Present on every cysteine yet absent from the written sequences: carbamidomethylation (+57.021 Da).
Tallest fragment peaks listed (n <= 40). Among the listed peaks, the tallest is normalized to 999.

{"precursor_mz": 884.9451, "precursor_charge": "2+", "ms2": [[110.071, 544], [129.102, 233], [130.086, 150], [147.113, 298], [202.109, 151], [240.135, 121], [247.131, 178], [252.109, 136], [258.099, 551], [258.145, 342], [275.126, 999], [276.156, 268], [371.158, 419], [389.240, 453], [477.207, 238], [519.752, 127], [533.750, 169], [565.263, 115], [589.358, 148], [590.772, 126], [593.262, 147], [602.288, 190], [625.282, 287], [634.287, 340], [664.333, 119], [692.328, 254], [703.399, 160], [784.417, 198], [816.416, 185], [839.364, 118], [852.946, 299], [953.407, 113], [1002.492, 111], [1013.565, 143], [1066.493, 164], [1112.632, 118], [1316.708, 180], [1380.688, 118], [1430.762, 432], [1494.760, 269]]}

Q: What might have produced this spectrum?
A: HHNGFVM(ox)NLNSILEK (confidence 0.99)

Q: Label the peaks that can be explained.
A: 147.113 y1 +K, 276.156 y2 +E, 389.240 y3 +L, 589.358 y5 +SI, 703.399 y6 +N, 1494.760 y13, 816.416 y14^2 +H, 275.126 b2 +HH, 593.262 b5 +NGF, 692.328 b6 +V, 839.364 b7 +M(ox), 953.407 b8 +N, 477.207 b8^2, 1066.493 b9 +L, 533.750 b9^2, 590.772 b10^2 +N, 634.287 b11^2 +S, 129.102 y1-H2O, 130.086 y1-NH3, 258.145 y2-H2O, 1013.565 y9-CH4SO, 1112.632 y10-CH4SO, 1316.708 y12-CH4SO, 1430.762 y13-CH4SO, 784.417 y14-CH4SO^2, 371.158 b3-H2O, 1002.492 b9-CH4SO, 625.282 b11-H2O^2, 247.131 a2, 565.263 a5, 664.333 a6, 852.946 precursor-CH4SO^2, 252.109 HN internal, 110.071 immonium H

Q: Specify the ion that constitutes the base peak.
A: The peak at m/z 275.126 is the ion b2, which here means the first 2 residues (HH), charge 1+.

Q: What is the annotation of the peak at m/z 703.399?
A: mz=703.399; ion=y6; description=the last 6 residues (NSILEK), charge 1+